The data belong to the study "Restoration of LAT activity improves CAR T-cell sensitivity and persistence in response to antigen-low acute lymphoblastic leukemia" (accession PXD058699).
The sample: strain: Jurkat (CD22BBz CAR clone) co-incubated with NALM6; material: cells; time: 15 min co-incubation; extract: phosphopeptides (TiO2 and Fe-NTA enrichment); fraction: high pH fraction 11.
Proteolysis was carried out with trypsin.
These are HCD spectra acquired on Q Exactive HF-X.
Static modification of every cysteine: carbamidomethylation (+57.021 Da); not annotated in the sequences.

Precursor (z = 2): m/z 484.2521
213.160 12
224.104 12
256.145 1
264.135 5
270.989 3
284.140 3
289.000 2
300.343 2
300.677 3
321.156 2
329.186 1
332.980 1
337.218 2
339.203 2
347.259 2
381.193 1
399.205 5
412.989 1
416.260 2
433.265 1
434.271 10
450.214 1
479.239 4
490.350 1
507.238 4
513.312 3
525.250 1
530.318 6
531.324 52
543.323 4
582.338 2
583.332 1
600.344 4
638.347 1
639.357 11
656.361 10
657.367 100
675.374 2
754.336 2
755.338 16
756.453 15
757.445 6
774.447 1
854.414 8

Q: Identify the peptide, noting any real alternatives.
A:
1) LVGS[Phospho]PPWK[Label:2H(4)] [confident]

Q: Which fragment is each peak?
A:
- y2 +WK[Label:2H(4)], 337.218
- y3 +P, 434.271
- y4 +P, 531.324
- y6 +GS[Phospho], 755.338
- y7 +V, 854.414
- b2 +LV, 213.160
- y3-H2O, 416.260
- y4-H2O, 513.312
- y5-H3PO4, 600.344
- y5-H3PO4++, 300.677
- y6-H3PO4, 657.367
- y6-H3PO4++, 329.186
- b4-H3PO4, 339.203
- internal-PW-CO, 256.145
- internal-PW, 284.140
- internal-PPW, 381.193

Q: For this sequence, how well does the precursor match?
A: m/z calculated: 484.2512. Resulting error: +1.9 ppm.

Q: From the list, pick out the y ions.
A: y2, y3, y4, y6 and y7.

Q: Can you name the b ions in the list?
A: b2.

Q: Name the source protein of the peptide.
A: RPA-interacting protein (RPAIN, Q86UA6), residues 15 to 22.